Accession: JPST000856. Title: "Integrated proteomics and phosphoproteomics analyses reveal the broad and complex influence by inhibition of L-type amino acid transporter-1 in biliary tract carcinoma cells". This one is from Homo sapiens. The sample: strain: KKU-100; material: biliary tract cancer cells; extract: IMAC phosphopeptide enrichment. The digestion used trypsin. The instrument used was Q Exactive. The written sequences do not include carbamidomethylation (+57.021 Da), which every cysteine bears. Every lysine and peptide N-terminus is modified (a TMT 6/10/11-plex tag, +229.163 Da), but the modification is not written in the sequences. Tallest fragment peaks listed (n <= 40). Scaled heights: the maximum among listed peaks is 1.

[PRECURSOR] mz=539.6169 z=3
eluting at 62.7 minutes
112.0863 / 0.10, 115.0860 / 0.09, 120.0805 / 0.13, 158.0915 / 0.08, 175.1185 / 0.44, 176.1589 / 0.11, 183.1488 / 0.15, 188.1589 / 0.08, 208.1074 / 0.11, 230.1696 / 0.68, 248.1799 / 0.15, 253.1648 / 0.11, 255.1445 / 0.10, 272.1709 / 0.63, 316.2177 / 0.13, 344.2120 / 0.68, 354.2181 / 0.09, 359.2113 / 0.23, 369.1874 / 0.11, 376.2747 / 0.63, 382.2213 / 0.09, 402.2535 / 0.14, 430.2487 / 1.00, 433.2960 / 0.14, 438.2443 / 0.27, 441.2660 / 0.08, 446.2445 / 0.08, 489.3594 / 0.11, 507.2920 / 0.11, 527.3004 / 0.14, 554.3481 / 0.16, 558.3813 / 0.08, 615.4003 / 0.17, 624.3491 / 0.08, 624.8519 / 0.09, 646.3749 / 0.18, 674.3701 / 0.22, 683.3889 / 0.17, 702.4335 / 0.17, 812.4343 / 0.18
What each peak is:
- imm R-NH3, 112.0863
- y1-NH3, 158.0915
- y1, 175.1185
- whole tag, 230.1696
- y2-NH3, 255.1445
- y2, 272.1709
- a1, 316.2177
- b1, 344.2120
- y6-H3PO4 2+, 354.2181
- y4-H3PO4, 438.2443
- b2, 441.2660
- b3, 554.3481
- b9-H3PO4 2+, 624.3491
- b9-H3PO4 2+ isotope, 624.8519
- b4, 683.3889
- b5, 812.4343
First choice: NPLEELRPS(ph)PR
Confidence: almost certain, 99%
Modifications: phosphorylation on S9
Formula: C64[13C]4H115N19[15N]O23P
Precursor mass error: +0.2 ppm
Bonds covered: 7 of 10
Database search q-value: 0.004
Measured neutral mass: 1615.829 Da